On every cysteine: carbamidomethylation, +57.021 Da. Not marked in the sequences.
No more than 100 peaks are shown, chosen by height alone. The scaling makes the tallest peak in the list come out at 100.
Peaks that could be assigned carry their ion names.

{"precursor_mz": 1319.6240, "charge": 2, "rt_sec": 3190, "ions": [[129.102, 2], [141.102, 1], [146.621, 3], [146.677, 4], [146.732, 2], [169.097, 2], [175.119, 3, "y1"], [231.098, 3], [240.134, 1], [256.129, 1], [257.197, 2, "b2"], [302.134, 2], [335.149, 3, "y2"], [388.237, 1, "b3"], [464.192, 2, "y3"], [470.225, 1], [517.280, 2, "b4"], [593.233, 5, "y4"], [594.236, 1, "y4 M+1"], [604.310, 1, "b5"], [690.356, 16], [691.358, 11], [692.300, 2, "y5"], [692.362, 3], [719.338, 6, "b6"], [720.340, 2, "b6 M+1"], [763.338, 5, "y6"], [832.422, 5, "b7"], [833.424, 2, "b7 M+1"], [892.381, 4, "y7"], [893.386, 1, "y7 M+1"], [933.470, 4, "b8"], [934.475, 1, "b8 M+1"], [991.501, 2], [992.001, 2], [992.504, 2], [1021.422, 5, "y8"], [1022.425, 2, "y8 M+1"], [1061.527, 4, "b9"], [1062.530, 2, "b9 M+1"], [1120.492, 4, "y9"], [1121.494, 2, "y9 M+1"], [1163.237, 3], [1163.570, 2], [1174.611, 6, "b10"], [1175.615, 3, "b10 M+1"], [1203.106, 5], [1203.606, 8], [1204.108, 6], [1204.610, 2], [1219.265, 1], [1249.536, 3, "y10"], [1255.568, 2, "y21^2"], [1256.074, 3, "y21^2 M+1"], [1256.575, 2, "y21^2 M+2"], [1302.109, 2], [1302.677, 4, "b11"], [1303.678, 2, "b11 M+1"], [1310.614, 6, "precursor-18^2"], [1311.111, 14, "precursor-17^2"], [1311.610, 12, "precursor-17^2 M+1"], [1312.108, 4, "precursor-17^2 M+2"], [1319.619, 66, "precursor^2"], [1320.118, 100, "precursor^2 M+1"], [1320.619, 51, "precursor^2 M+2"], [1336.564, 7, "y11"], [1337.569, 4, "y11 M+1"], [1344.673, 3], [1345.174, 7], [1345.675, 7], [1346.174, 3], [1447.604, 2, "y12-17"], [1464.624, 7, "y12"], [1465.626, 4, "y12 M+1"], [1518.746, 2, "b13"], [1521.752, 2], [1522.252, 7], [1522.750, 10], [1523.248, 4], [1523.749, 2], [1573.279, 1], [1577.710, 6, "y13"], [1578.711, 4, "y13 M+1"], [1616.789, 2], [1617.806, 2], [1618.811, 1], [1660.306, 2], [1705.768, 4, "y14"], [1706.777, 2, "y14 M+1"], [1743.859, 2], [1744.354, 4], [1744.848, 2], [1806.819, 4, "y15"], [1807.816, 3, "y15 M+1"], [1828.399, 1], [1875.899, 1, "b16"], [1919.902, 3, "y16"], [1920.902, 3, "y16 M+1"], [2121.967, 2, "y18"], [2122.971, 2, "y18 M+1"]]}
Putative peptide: KKMESDLTQLQSEVEEAVQ(+0.98)ECR [very strong]
Modifications: deamidation on Q19; Elemental formula: C107H180N30O43S2; Share of listed intensity explained: 73%; Cleavages seen: 21 of 21; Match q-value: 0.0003; Measured neutral mass: 2637.233 Da; Order taken from the database: none

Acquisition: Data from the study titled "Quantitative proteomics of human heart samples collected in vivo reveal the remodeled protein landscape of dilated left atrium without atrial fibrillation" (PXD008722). The sample originates from Homo sapiens. Sample details: material: right atrium biopsy; clinical group: mitral valve regurgitation; fraction: 9. The proteins underwent trypsin digestion. The mass spectrometer used was Q Exactive, with HCD as the fragmentation method.